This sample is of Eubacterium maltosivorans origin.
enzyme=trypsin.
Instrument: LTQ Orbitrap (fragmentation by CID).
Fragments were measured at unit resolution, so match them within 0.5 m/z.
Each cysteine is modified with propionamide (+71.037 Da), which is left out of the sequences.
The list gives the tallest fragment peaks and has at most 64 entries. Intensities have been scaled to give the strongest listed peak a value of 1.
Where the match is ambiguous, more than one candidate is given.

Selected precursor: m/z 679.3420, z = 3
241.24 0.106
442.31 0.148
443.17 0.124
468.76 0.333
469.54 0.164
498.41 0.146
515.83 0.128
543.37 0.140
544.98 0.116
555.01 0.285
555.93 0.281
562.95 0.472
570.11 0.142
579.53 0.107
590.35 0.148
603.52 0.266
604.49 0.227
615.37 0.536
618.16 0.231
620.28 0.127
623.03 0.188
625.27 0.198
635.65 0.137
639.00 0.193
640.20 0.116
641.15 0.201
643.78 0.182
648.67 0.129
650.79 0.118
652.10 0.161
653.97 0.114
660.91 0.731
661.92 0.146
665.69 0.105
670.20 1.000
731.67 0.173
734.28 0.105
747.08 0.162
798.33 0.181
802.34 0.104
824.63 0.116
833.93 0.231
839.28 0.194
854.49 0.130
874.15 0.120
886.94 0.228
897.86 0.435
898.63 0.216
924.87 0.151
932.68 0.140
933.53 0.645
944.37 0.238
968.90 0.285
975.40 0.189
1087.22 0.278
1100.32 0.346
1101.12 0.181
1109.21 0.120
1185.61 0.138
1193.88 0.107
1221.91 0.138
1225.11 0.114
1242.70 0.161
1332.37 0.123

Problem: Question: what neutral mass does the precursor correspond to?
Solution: It is 2035.004 Da, since (m/z − 1.00728) × 3 gives that value.

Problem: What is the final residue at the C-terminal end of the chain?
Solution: K, lysine.

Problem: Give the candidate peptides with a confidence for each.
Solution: VAAGAAEIDKCPYITDEAK
Chance of being right: 0.99

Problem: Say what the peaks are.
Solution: 468.76: y8++, 562.95: y5, 570.11: b7, 590.35: b12-H2O++, 798.33: b9 or y13++, 833.93: y14++, 839.28: y7, 897.86: y16++, 933.53: y17++, 968.90: y18++, 1100.32: b11, 1101.12: b11 isotope

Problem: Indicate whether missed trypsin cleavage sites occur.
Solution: Yes, 1; the enzyme did not cut after K10.

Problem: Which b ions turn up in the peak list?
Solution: b7 and b11.

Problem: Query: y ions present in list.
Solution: y5, y7, y8, y14, y16, y17 and y18.

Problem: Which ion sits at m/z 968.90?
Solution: The ion observed at m/z 968.90 is y18++. It represents the last 18 residues (AAGAAEIDKCPYITDEAK), charge 2+.